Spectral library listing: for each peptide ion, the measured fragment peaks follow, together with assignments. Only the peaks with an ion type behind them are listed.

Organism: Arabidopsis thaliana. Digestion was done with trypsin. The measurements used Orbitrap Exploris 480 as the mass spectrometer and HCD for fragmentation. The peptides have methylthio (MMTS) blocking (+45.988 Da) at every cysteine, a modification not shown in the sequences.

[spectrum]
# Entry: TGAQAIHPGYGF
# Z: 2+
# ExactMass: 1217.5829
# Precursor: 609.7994
120.081 -- 17.82 (imm(F))
129.066 -- 8.64 (internal GA)
131.082 -- 23.96 (a2)
136.076 -- 13.83 (imm(Y))
155.082 -- 9.86 (internal PG)
159.077 -- 93.07 (b2)
166.087 -- 21.17 (y1)
200.104 -- 18.27 (internal AQ)
212.104 -- 8.02 (b3-H2O)
223.108 -- 19.51 (y2)
230.114 -- 25.78 (b3)
235.120 -- 13.49 (internal HP)
257.125 -- 7.50 (internal GAQ)
318.146 -- 13.71 (internal PGY)
322.188 -- 16.00 (internal AIH)
341.146 -- 5.95 (b4-NH3)
358.173 -- 8.87 (b4)
375.167 -- 8.68 (internal PGYG)
386.172 -- 6.73 (y3)
429.210 -- 11.14 (b5)
450.247 -- 8.28 (internal QAIH)
540.246 -- 100.00 (y5)
677.305 -- 24.28 (y6)
679.354 -- 6.74 (b7)
790.390 -- 12.90 (y7)
861.427 -- 46.63 (y8)
972.461 -- 25.44 (y9-NH3)
989.487 -- 14.29 (y9)
1060.524 -- 11.65 (y10)
1117.546 -- 10.66 (y11)
Confidence: very high